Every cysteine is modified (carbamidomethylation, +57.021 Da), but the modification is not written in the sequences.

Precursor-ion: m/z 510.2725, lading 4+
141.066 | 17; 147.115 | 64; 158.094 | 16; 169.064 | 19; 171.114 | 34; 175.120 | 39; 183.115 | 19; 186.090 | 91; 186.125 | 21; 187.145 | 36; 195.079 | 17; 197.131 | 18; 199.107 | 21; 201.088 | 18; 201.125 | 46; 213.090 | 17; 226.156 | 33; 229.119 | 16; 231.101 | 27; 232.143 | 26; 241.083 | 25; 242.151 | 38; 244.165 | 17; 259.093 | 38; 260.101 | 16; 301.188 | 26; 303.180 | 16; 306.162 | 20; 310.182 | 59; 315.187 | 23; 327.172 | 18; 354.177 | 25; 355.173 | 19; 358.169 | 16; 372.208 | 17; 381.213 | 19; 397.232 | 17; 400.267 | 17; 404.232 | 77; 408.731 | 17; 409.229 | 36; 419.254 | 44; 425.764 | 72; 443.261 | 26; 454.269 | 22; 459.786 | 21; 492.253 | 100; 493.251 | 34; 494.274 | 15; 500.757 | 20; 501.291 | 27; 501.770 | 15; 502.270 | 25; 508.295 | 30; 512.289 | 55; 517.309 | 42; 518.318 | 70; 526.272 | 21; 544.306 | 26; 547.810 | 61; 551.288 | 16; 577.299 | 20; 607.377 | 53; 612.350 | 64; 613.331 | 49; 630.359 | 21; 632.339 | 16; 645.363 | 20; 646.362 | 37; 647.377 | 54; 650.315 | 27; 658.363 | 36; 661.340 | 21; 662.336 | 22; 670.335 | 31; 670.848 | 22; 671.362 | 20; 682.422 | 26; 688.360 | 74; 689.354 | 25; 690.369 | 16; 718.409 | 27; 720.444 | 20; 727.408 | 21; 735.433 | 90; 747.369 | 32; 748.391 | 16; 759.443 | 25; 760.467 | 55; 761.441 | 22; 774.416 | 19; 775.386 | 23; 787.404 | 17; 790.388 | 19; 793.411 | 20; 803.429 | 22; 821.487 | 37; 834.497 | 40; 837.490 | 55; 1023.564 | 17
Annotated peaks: 147.12 is y(1) +K, 244.17 is y(2) +P, 400.27 is y(3) +R, 612.35 is y(5) +PD, 837.49 is y(7) +PK, 419.25 is y(7) 2+, 1023.56 is y(9) +GE, 512.29 is y(9) 2+, 547.81 is y(10) 2+ +A, 613.33 is y(11) 2+ +M, 670.34 is y(12) 2+ +N, 358.17 is b(4), 226.16 is y(2)-H2O, 661.34 is y(12)-H2O 2+, 775.39 is y(14)-H2O 2+
Best match: AGQTLDINMAGEPKPDRPK
Conf.: 99%
Mass error: +14.5 ppm; Protein match: RNA-binding protein Raly (RALY, Q9UKM9); Protein positions: 81-99; Taxon: Homo sapiens; Measured neutral mass: 2037.061 Da; Residues whose order the peaks leave open: A1-T4, L5-I7, G11-E12, P13-K14, P15-D16

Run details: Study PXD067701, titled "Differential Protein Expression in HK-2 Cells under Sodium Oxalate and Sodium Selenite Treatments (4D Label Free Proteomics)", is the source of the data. Taxonomy: Homo sapiens. Sample details: strain: HK-2; material: cells; treatment: sodium oxalate. Digest: trypsin. For these measurements the instrument was Q Exactive and fragmentation was done by HCD.